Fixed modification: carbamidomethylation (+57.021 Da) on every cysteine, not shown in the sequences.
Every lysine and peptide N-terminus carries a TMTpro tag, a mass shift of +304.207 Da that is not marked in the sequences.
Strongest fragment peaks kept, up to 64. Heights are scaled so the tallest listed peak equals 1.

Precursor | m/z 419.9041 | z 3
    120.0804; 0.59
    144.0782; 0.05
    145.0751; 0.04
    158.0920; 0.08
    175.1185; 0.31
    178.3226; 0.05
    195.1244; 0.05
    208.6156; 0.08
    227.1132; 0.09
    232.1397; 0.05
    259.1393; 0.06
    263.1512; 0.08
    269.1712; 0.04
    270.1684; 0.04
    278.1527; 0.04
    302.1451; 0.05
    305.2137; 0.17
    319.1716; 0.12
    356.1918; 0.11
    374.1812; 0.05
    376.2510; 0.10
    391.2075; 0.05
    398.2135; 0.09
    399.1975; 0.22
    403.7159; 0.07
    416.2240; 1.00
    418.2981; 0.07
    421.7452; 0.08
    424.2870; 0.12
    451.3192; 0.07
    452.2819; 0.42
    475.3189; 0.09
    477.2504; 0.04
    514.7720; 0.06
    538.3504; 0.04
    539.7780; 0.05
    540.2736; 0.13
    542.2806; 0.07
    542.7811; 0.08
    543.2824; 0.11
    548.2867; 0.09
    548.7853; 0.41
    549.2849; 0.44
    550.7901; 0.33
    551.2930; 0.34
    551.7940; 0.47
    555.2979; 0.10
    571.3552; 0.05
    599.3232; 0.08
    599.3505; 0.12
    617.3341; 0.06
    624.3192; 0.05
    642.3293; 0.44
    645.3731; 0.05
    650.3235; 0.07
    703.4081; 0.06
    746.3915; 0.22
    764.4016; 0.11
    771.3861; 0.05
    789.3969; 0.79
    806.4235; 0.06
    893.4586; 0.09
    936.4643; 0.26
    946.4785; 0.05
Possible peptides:
* FFSRPSGR (99%)
PTMs: only the fixed ones | Calculated monoisotopic mass: 1256.6950 Da | Precursor error: -3.6 ppm | Intensity explained: 51% | Bond coverage: 6 of 7 | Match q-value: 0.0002 | Taxon: Homo sapiens | Stretches of unproven order: S3-R4
Fragment ions: imm F = 120.0804; y1-NH3+ = 158.0920; y1+ = 175.1185; y4++ = 208.6156; y2+ = 232.1397; y5-NH3++ = 278.1527; y3-NH3+ = 302.1451; intact tag = 305.2137; y3+ = 319.1716; internal FSR = 391.2075; y4-H2O+ = 398.2135; y4-NH3+ = 399.1975; y7++ = 403.7159; y4+ = 416.2240; b4++ = 421.7452; a1+ = 424.2870; b1+ = 452.2819; y5-NH3+ = 555.2979; a2+ = 571.3552; b2+ = 599.3505; y6-NH3+ = 642.3293; y7-NH3+ = 789.3969; y7+ = 806.4235

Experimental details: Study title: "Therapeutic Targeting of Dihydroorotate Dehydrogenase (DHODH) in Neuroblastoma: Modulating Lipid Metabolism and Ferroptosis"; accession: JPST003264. Material from Homo sapiens was analysed. The sample: strain: SK-N-BE(2)C; material: cells; medium: DMEM with 10% fetal bovine serum; mixed conditions: Regorafenib vs DMSO vehicle, DHODH shRNA knockdown vs LacZ control; fraction: fraction 7. Proteins were digested with trypsin. Instrument: Orbitrap Fusion Lumos, HCD.